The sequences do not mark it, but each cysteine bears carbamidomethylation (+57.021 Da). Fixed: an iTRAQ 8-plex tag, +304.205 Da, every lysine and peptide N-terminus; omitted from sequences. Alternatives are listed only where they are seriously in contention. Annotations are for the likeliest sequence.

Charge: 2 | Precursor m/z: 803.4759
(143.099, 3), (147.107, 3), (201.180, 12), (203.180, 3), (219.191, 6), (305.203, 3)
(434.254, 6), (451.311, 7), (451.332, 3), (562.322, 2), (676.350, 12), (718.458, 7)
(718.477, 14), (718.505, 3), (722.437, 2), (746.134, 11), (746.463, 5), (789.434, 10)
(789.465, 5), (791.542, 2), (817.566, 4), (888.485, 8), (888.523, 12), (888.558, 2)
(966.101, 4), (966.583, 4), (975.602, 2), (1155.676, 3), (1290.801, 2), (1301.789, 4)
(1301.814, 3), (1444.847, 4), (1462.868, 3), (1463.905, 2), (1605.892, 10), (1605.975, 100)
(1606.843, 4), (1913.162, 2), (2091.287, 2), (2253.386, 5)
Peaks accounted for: {"y(1) +K": 451.311, "y(4) +PGI": 718.477, "b(1) +E": 434.254, "b(2) +Q": 562.322, "b(3) +N": 676.350, "b(4) +I": 789.434, "b(5) +V": 888.523, "b(8) +PGI": 1155.676, "prec": 1605.975}
Call: EQNIVPGIK - very high, 99%
Modified residues: only the fixed ones
Molecular formula: C58[13C]14H124N18[15N]2O20
Monoisotopic mass: 1604.9711 Da
Precursor error: -21.1 ppm
Explained intensity: 55%
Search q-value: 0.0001
Order not fixed by the main ion series: P6-I8

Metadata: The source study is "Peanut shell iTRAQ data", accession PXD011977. Sample from Arachis hypogaea. Sample conditions: run type: fraction series; material: shell; extract: high-pH reversed-phase peptide fraction; itraq channels: mixed treatment conditions. Enzyme used for proteolysis: trypsin. Acquired on TripleTOF 5600.